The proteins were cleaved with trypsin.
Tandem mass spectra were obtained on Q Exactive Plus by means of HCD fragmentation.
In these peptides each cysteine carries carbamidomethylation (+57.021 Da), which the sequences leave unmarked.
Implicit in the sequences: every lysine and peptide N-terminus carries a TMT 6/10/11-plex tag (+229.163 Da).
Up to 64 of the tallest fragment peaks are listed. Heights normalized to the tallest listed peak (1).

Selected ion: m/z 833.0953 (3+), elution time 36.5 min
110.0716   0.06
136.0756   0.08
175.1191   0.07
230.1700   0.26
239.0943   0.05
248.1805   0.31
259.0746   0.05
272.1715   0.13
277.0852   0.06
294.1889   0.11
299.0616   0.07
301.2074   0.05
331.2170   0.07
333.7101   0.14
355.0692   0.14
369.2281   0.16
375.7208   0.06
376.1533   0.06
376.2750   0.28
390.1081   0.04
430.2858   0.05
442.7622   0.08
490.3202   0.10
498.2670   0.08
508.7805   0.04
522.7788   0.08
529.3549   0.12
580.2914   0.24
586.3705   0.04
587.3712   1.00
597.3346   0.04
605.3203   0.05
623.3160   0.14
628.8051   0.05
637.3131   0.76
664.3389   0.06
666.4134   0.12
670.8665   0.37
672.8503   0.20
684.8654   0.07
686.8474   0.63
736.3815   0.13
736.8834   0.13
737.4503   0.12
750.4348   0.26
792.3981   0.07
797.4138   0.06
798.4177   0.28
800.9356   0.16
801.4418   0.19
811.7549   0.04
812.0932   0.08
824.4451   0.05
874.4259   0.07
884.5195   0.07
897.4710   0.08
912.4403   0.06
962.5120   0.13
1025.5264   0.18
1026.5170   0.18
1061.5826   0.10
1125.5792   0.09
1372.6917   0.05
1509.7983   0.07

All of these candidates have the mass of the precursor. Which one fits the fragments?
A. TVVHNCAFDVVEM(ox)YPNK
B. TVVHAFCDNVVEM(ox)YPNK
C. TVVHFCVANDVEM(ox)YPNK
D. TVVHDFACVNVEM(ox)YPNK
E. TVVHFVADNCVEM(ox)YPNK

Option B.

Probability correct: 99%
Peak assignments: y3 = 587.3712, b9^2 = 637.3131, b10^2 = 686.8474, y1 = 376.2750, y4 = 750.4348, tag ion = 230.1700, b8^2 = 580.2914, y6 = 1026.5170, b5^2 = 369.2281, b4^2 = 333.7101, b11^2+i = 736.8834, y6-CH4SO = 962.5120, b11^2 = 736.3815, b3 = 529.3549, b4 = 666.4134, b5 = 737.4503, y3^2 = 294.1889, y7-CH4SO = 1061.5826, y2 = 490.3202, y7 = 1125.5792, Y immonium = 136.0756, precursor-CH4SO^3+i = 812.0932, y5 = 897.4710, b7^2 = 522.7788, b6^2 = 442.7622, b6 = 884.5195, b13^2 = 874.4259, b1 = 331.2170, H immonium = 110.0716, y4^2 = 375.7208, internal VEM(ox) = 376.1533, internal EM(ox) = 277.0852, b2 = 430.2858, b10 = 1372.6917, b9-NH3^2 = 628.8051, internal EM(ox)-H2O = 259.0746, precursor-CH4SO^3 = 811.7549, internal CDN = 390.1081